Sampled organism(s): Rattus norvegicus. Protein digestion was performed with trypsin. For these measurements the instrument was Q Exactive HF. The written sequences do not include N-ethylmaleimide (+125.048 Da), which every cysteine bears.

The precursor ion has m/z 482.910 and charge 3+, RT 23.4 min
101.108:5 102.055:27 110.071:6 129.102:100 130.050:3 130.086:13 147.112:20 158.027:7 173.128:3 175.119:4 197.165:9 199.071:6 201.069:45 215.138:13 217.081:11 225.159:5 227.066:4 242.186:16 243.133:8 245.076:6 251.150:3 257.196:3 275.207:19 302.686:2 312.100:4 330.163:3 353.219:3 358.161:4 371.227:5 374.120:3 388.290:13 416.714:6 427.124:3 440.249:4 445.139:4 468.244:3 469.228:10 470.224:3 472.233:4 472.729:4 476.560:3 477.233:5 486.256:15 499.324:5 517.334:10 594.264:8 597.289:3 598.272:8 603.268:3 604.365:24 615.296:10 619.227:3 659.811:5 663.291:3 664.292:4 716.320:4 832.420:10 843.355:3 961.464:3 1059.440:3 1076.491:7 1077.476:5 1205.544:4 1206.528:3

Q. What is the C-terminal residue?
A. Lysine, K.

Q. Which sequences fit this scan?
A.
1. KLEDECSELKK, very high

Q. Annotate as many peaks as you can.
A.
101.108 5 a1
102.055 27 imm(E)
110.071 6 ?
129.102 100 y1-H2O
130.050 3 ?
130.086 13 y1-NH3
147.112 20 y1
158.027 7 ?
173.128 3 ?
175.119 4 ?
197.165 9 ?
199.071 6 int(SE-H2O)
201.069 45 ?
215.138 13 int(LE-CO)
217.081 11 int(SE)
225.159 5 b2-NH3
227.066 4 int(ED-H2O)
242.186 16 b2
243.133 8 int(LE)
245.076 6 int(ED)
251.150 3 ?
257.196 3 y2-H2O
275.207 19 y2
302.686 2 y5^2
312.100 4 ?
330.163 3 int(SEL)
353.219 3 b3-H2O
358.161 4 int(LED)
371.227 5 b3
374.120 3 int(EDE)
388.290 13 y3
416.714 6 y6^2
427.124 3 int(ECS-H2O)
440.249 4 ?
445.139 4 int(ECS)
468.244 3 b4-H2O
469.228 10 b4-NH3
470.224 3 ?
472.233 4 y7-H2O^2
472.729 4 ?
476.560 3 ?
477.233 5 prec-NH3^3
486.256 15 b4
499.324 5 y4-H2O
517.334 10 y4
594.264 8 y9-H2O^2
597.289 3 b5-H2O
598.272 8 b5-NH3
603.268 3 y9^2
604.365 24 y5
615.296 10 b5
619.227 3 ?
659.811 5 y10^2
663.291 3 ?
664.292 4 ?
716.320 4 ?
832.420 10 y6
843.355 3 b6
961.464 3 y7
1059.440 3 ?
1076.491 7 y8
1077.476 5 ?
1205.544 4 y9
1206.528 3 ?

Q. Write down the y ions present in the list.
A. y1, y2, y3, y4, y5, y6, y7, y8, y9 and y10.